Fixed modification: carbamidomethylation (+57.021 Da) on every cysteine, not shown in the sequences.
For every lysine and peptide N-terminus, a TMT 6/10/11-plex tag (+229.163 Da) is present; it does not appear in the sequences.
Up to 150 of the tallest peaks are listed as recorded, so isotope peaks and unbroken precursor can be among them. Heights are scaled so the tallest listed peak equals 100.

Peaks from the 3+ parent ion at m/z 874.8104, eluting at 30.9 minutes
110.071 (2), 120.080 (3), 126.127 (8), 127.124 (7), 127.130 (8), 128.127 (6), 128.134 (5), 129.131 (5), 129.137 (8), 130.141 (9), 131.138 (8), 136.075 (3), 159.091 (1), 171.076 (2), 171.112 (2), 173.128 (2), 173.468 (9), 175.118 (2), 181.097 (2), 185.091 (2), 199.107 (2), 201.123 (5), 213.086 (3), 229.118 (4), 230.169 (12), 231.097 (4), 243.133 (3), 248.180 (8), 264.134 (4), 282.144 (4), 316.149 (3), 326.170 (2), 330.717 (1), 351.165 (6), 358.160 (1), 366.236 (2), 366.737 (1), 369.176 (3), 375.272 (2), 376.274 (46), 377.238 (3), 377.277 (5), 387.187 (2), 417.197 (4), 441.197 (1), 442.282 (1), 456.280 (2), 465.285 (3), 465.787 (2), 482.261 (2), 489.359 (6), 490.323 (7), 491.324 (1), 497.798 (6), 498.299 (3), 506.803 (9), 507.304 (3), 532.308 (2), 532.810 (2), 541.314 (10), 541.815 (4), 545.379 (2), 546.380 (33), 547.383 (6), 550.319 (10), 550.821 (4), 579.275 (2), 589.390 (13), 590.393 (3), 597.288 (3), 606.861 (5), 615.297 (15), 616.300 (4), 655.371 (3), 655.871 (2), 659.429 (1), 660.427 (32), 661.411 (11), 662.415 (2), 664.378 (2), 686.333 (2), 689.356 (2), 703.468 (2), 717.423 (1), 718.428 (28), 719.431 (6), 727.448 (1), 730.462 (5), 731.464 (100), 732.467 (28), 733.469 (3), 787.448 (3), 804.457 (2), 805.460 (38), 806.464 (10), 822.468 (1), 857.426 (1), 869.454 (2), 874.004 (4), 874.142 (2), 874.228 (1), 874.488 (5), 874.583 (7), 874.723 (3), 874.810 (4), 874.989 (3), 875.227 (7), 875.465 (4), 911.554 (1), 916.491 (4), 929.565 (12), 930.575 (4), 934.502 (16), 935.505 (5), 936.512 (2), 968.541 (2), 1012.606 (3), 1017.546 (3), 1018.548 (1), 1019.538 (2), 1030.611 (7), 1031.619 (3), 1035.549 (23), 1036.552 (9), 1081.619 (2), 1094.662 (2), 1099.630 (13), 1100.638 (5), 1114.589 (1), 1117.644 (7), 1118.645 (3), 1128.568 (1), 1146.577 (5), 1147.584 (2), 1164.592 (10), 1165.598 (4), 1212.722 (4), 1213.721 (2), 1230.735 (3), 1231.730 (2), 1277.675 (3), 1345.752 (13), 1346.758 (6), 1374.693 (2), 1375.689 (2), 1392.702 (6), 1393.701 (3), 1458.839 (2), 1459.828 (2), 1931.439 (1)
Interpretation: FIVAAPTTSIDLETESGDGIK (secure, 99%)
Formula: C111[13C]8H194N24[15N]2O39
Calculated monoisotopic mass: 2621.4206 Da
Bonds covered: 19 of 20
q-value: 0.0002
Protein match: Methylthioribose-1-phosphate isomerase (MRI1, G0RXR7)
Observed mass: 2621.409 Da
Fragment matches: 120.080 is imm(F), 126.127 is reporter, 127.124 is reporter, 127.130 is reporter, 128.127 is reporter, 128.134 is reporter, 129.131 is reporter, 129.137 is reporter, 130.141 is reporter, 131.138 is reporter, 171.112 is int VA, 173.128 is int SI-28, 181.097 is int PT-18, 199.107 is int PT, 201.123 is int SI, 213.086 is int ET-18, 229.118 is int ID, 230.169 is tag ion, 231.097 is int ET, 243.133 is int LE, 316.149 is int SID, 358.160 is int DLE, 376.274 is y1, 377.238 is b1, 377.277 is y1 M+1, 387.187 is int PTTS, 417.197 is int TSID, 489.359 is y2, 490.323 is b2, 491.324 is b2 M+1, 546.380 is y3, 547.383 is y3 M+1, 589.390 is b3, 590.393 is b3 M+1, 615.297 is int PTTSID, 616.300 is int PTTSID M+1, 660.427 is b4, 661.411 is y4, 662.415 is y4 M+1, 703.468 is a5, 718.428 is y5, 719.431 is y5 M+1, 731.464 is b5, 732.467 is b5 M+1, 733.469 is b5 M+2, 787.448 is y6-18, 805.460 is y6, 806.464 is y6 M+1, 874.810 is parent^3+, 911.554 is b7-18, 916.491 is y7-18, 929.565 is b7, 930.575 is b7 M+1, 934.502 is y7, 935.505 is y7 M+1, 936.512 is y7 M+2, 1012.606 is b8-18, 1017.546 is y8-18, 1018.548 is y8-18 M+1, 1030.611 is b8, 1031.619 is b8 M+1, 1035.549 is y8, 1036.552 is y8 M+1, 1099.630 is b9-18, 1100.638 is b9-18 M+1, 1114.589 is y20-18^2+, 1117.644 is b9, 1118.645 is b9 M+1, 1146.577 is y9-18, 1147.584 is y9-18 M+1, 1164.592 is y9, 1165.598 is y9 M+1, 1212.722 is b10-18, 1213.721 is b10-18 M+1, 1230.735 is b10, 1231.730 is b10 M+1, 1277.675 is y10, 1345.752 is b11, 1346.758 is b11 M+1, 1374.693 is y11-18, 1375.689 is y11-18 M+1, 1392.702 is y11, 1393.701 is y11 M+1, 1458.839 is b12

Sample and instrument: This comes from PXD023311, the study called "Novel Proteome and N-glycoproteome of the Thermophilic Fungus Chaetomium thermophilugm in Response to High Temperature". The sample was sourced from Thermochaetoides thermophila. Sample details: strain: CGMCC 3.17990; material: mycelium; medium: CCM medium; time: 3 days growth; temperature: 30, 50 and 55 °C mixed in one TMT set; fraction: 14. Enzymatic digestion was performed using trypsin. The fragmentation method was HCD, and the measurements were made on Q Exactive Plus.